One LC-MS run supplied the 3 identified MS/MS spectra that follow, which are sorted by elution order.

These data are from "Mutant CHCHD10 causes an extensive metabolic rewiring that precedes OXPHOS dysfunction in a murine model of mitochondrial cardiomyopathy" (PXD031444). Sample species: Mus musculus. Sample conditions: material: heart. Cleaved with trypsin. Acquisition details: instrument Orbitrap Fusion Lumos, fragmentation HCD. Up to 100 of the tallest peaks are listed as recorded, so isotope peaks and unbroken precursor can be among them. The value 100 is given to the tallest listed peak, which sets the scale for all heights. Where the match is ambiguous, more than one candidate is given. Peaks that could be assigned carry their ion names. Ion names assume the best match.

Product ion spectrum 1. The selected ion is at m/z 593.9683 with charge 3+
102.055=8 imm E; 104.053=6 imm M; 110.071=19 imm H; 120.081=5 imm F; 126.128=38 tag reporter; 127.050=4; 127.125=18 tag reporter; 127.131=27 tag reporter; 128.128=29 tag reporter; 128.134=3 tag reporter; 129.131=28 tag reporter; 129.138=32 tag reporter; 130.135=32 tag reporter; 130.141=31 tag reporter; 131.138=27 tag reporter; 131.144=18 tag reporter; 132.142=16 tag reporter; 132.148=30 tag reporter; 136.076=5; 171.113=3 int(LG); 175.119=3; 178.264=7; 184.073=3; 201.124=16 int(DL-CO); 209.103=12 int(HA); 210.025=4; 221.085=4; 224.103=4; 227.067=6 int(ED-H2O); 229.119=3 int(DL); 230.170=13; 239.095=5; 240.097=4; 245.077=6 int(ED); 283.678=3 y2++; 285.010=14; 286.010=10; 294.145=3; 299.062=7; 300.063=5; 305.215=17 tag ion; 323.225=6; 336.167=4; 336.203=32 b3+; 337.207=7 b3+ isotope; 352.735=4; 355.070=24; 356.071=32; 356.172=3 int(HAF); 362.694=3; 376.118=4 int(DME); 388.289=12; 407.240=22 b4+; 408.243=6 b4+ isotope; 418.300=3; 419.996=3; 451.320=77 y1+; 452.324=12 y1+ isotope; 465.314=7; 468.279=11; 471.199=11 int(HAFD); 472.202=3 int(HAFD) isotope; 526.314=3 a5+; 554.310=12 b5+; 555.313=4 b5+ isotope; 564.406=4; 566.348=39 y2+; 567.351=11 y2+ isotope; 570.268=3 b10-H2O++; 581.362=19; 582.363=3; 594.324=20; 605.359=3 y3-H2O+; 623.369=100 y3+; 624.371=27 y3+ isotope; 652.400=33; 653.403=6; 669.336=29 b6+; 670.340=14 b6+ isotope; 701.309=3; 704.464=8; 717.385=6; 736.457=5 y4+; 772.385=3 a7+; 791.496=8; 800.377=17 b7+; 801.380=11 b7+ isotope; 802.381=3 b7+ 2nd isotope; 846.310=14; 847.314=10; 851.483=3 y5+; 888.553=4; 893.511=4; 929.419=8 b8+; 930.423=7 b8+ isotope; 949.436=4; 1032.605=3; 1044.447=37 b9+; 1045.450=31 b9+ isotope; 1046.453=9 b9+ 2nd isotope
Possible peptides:
- VVHAFDMEDLGDK[TMTpro] (very high, 99%)
Modified residues: a TMTpro tag on K13 | Precursor mass error: -0.2 ppm

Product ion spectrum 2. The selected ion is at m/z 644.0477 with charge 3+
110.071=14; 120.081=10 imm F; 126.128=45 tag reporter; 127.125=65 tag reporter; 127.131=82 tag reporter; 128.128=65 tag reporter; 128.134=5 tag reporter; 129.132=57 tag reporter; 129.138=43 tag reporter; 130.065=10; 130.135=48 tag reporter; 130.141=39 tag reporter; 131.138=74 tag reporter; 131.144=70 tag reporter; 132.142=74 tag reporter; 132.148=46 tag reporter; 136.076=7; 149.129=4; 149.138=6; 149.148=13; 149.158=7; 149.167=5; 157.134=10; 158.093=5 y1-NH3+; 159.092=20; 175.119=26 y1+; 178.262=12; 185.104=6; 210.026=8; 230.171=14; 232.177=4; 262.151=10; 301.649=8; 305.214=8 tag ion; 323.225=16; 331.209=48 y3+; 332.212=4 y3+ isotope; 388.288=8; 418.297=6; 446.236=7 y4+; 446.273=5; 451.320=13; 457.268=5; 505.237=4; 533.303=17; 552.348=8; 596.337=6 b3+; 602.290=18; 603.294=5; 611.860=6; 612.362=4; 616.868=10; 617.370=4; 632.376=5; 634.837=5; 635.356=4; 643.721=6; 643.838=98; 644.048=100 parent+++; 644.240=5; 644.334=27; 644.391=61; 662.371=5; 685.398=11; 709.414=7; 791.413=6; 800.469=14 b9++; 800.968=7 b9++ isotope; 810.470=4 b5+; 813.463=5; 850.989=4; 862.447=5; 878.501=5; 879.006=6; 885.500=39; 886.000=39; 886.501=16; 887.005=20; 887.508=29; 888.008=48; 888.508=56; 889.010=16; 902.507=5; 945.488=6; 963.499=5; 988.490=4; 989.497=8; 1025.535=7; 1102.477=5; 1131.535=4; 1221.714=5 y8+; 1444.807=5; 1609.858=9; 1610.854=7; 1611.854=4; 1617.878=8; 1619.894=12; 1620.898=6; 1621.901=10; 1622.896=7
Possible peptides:
- [TMTpro]-GFSITLK[TMTpro]EDGVR (very high, 99%)
Modified residues: a TMTpro tag on the N-terminus and a TMTpro tag on K7 | Precursor mass error: +1.7 ppm

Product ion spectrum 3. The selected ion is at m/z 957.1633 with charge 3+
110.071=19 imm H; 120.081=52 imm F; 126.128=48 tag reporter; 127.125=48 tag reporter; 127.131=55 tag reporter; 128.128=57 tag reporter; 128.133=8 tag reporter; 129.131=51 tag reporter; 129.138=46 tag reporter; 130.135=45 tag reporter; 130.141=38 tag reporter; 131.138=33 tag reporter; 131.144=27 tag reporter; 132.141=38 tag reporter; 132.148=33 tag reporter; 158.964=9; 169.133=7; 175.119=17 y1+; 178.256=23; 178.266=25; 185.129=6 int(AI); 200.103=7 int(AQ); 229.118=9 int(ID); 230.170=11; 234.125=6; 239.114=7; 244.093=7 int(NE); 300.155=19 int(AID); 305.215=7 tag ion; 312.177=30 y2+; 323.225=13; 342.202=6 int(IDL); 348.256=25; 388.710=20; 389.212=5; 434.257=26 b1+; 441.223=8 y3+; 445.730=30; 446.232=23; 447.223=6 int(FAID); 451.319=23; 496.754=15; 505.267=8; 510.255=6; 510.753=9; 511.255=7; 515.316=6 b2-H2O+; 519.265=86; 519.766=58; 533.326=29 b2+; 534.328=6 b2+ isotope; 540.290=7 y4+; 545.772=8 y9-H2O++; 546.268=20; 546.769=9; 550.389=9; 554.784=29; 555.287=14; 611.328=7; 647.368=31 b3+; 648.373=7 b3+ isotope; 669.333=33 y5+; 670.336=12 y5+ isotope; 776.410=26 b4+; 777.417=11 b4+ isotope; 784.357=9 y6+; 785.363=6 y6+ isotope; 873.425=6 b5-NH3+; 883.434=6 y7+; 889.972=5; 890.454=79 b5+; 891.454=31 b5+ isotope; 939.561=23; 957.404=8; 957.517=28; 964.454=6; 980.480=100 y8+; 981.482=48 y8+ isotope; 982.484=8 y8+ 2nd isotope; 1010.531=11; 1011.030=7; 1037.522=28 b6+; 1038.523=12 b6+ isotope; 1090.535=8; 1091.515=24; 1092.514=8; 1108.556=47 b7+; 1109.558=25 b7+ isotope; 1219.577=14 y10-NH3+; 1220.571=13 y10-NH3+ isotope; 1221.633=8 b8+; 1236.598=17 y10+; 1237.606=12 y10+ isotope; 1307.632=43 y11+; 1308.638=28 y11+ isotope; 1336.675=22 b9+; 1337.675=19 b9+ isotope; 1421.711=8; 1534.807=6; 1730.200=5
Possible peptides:
- [TMTpro]-EVNENFAIDLIAQQPVN[Deamidated]EVEHR (very high, 99%)
Modified residues: a TMTpro tag on the N-terminus and deamidation on N17 | Precursor mass error: +3.6 ppm